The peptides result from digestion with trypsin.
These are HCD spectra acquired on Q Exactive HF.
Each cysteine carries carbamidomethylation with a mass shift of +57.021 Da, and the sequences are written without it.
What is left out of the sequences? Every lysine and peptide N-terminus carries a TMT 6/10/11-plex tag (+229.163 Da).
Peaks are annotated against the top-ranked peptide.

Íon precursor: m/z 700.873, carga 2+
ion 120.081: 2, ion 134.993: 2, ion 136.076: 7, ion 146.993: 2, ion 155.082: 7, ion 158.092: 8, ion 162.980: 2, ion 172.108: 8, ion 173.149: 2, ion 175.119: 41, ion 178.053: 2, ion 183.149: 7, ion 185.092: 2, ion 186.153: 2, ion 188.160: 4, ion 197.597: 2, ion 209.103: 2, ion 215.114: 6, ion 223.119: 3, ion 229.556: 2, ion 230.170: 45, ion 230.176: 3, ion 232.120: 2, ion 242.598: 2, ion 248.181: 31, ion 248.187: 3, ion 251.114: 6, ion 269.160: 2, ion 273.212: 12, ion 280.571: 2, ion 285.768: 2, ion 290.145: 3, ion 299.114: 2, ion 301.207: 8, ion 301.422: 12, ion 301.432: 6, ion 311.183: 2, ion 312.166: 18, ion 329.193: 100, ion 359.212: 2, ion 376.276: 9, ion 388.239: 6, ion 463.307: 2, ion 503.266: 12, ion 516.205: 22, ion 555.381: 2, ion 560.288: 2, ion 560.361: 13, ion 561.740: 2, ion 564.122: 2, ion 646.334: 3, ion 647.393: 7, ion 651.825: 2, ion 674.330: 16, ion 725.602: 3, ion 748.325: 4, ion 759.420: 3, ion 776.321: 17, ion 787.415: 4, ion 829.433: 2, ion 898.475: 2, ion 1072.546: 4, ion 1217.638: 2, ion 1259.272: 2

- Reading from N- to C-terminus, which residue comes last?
  Arginine, written R.

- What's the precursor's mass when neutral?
  Take the m/z, subtract 1.00728, multiply what remains by 2, and you get 1399.731 Da.

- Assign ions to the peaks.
  internal-PG at 155.082, y1-NH3 at 158.092, y1 at 175.119, y2-NH3 at 215.114, cleaved tag at 230.170, a1 at 273.212, b1 at 301.207, y3-H2O at 311.183, y3-NH3 at 312.166, y3 at 329.193, b2 at 388.239, b3 at 503.266, b4 at 560.288, a5 at 646.334, b5 at 674.330, a6 at 759.420, b6 at 787.415, y9 at 898.475, b9 at 1072.546

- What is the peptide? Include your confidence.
  ASDGNLLGDPGR, 99%

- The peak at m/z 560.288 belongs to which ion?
  Identity of m/z 560.288: b4 - the first 4 residues (ASDG), charge 1+.

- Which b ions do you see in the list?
  b1, b2, b3, b4, b5, b6 and b9.

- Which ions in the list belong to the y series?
  y1, y3 and y9.